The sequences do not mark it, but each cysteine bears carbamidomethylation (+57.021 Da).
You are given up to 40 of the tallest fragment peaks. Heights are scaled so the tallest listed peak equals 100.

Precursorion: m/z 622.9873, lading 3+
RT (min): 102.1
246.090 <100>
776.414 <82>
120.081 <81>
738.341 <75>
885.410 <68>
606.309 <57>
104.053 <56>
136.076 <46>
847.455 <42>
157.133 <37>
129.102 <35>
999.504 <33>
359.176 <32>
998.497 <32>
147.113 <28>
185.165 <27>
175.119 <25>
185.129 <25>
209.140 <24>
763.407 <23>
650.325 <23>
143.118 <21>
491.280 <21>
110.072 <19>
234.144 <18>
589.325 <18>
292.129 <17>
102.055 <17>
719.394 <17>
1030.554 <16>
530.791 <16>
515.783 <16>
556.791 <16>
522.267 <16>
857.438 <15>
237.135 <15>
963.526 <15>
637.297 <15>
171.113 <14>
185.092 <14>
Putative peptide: AGFTLVDTGSAAGLDGSISK (prob. 0.90)
Modified residues: none
Precursor mass error: +1.6 ppm
Matched intensity: 34%
Bonds covered: 8 of 19
Precursor neutral mass: 1865.940 Da
Order not shown by the fragments: A1-V6, D7-A11, G16-I18
Peak assignments: 120.081 [immonium F], 129.102 [y1-H2O], 147.113 [y1], 234.144 [y2], 359.176 [b4-H2O], 491.280 [y5], 589.325 [b6], 606.309 [y6], 719.394 [y7], 776.414 [y8], 847.455 [y9]
Probable co-eluting peptide: MNLFTDFEAR, charge 2, m/z 622.29; its peaks: 175.119 [y1], 246.090 [b2], 522.267 [y4], 637.297 [y5], 738.341 [y6], 885.410 [y7], 998.497 [y8]

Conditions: enzyme=trypsin. Setup: Orbitrap Exploris 480, HCD.